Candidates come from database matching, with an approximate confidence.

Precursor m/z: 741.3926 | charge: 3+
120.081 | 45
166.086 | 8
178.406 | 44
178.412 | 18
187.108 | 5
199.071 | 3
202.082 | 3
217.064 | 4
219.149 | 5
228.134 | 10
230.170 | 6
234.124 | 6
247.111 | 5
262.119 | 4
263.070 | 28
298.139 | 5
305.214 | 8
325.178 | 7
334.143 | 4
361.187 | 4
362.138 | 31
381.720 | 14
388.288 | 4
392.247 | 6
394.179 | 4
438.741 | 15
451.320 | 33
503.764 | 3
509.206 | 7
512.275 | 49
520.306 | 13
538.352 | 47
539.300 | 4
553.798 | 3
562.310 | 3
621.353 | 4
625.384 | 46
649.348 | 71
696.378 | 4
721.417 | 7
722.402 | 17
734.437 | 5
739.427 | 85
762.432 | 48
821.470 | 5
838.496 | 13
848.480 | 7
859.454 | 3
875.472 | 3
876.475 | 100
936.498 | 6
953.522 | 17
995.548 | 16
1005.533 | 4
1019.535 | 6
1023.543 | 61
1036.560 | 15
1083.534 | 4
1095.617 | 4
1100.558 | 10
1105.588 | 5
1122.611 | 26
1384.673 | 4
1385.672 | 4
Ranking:
1. (+304.21)-SQELNFVM(+15.99)DVNSSK(+304.21) [secure]
Mods: a TMTpro tag on the N-terminus, oxidation on M8 and a TMTpro tag on K14; Error: +0.6 ppm; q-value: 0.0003; Protein's organism: Homo sapiens; Precursor neutral mass: 2221.156 Da
Fragment annotation:
- imm F, 120.08
- int NS, 202.08
- int LN, 228.13
- int NF-CO, 234.12
- int VM(+15.99), 247.11
- int NF, 262.12
- int M(+15.99)D, 263.07
- tag ion, 305.21
- int NFV, 361.19
- int VM(+15.99)D, 362.14
- b1, 392.25
- int FVM(+15.99), 394.18
- y1, 451.32
- int FVM(+15.99)D, 509.21
- b2, 520.31
- y2, 538.35
- a3, 621.35
- y3, 625.38
- b3, 649.35
- y4-H2O, 721.42
- y4-NH3, 722.40
- a4, 734.44
- y4, 739.43
- b4, 762.43
- y5-NH3, 821.47
- y5, 838.50
- a5, 848.48
- b5-NH3, 859.45
- b5, 876.48
- y6-NH3, 936.50
- y6, 953.52
- a6, 995.55
- b6-H2O, 1005.53
- b6, 1023.54
- y7-CH4SO, 1036.56
- y7-NH3, 1083.53
- y7, 1100.56
- b7-NH3, 1105.59
- b7, 1122.61
- b9, 1384.67
- b9 isotope, 1385.67

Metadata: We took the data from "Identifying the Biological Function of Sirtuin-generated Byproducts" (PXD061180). Sample organism: Homo sapiens. Sample conditions: strain: HCT116; material: cell lysate; extract: soluble fraction after 48-58 °C heat gradient; multiplexed treatments: water control, O-acetyl-ADP-ribose, ADP-ribose, nicotinamide, NAD, AMP (1 mM each). enzyme=trypsin. MS instrument: Orbitrap Fusion Lumos | fragmentation: HCD.